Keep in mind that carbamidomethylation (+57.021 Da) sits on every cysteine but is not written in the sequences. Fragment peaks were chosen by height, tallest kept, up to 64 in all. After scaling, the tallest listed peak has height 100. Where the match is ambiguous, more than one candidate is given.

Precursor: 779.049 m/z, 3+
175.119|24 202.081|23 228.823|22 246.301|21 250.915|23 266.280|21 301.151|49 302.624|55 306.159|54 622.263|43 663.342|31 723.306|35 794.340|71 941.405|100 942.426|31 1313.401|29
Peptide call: NSVISVAPSPTNNLFATGSGDMR (90%)
Modifications: none
Monoisotopic mass: 2334.1274 Da
Intensity explained: 72%
Backbone bonds with an ion: 8 of 22
Protein match: Transcriptional repressor Tup1 N-terminal domain-containing protein (ASPBRDRAFT_77492, A0A1L9UC97)
Location: 557-579
Taxon: Aspergillus brasiliensis
Neutral mass: 2334.125 Da
Residues whose order the peaks leave open: N1-S2, I4-L14, G18-D21
Peak annotations:
175.119|24(y1) 202.081|23(b2) 228.823|22(?) 246.301|21(?) 250.915|23(?) 266.280|21(?) 301.151|49(b3) 302.624|55(y6-H2O(2+)) 306.159|54(y2) 622.263|43(y6) 663.342|31(?) 723.306|35(y7) 794.340|71(y8) 941.405|100(y9) 942.426|31(?) 1313.401|29(?)

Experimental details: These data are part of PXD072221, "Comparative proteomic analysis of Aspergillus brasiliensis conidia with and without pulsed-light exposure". The sample is from Aspergillus brasiliensis CBS 101740. The sample: strain: CBS 101740; material: conidia; treatment: untreated control; dose: 0 J/cm2. For digestion, trypsin was used. Acquisition was done on Q Exactive HF.